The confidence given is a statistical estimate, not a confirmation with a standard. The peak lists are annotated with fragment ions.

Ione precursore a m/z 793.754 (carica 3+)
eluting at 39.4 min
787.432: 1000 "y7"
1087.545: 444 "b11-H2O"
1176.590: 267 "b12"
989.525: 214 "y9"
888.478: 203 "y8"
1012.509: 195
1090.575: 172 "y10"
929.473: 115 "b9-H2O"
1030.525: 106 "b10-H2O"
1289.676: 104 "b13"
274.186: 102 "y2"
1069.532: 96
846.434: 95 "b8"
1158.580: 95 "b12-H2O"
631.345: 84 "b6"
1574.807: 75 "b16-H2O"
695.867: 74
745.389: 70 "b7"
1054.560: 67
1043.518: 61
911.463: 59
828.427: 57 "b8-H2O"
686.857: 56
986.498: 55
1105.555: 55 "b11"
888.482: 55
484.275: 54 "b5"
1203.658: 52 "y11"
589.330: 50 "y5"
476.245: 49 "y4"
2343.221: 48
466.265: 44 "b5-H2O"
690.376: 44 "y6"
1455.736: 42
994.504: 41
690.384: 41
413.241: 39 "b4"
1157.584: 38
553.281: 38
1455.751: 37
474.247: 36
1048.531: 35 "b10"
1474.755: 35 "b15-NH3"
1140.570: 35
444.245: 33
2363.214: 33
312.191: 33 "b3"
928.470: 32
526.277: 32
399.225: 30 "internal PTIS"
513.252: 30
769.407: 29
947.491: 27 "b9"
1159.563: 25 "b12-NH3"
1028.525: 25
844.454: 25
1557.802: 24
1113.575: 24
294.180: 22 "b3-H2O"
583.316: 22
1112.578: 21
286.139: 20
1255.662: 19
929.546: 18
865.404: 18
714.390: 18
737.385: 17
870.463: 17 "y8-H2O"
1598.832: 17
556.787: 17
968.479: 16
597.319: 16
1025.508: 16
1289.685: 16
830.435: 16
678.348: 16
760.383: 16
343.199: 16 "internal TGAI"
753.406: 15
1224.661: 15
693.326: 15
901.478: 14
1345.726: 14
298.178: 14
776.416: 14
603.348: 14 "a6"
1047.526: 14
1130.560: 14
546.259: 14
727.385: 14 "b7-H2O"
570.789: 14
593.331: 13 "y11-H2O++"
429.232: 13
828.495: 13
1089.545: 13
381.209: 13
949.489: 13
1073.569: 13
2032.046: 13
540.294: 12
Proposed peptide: TPITAFNTTTGAITTTPTISDVR
Confidence in the match: confident, 98%
Modified residues: none
Formula: C103H171N27O37
Intensity explained: 67%
Cleavages seen: 18 of 22
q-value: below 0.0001
Protein's organism: Caulobacter vibrioides
Precursor neutral mass: 2378.240 Da

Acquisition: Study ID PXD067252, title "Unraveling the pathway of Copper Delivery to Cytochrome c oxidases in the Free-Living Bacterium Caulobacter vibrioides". Species: Caulobacter vibrioides NA1000. Sample details: strain: NA1000; material: whole cells. The digestion used trypsin. Tandem mass spectra were obtained on timsTOF Pro.